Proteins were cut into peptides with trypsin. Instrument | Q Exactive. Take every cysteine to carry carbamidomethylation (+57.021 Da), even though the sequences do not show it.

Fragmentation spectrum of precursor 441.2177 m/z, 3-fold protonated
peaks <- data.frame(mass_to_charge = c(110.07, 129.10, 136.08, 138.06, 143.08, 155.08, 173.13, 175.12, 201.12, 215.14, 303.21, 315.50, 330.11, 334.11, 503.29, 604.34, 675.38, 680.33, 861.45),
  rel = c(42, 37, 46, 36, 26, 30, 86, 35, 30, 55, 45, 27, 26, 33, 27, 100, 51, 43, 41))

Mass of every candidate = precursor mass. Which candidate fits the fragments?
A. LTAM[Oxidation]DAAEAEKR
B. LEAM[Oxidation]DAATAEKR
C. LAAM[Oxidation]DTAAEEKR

Option B: LEAM[Oxidation]DAATAEKR. Compare the matched b and y ions: 4 for A, 6 for B and 2 for C.

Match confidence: 99%
Peak assignments: y1 = 175.12 | y2 = 303.21 | y4 = 503.29 | y5 = 604.34 | y6 = 675.38 | y8 = 861.45 | a2 = 215.14 | internal AA = 143.08 | internal AM[Oxidation]D = 334.11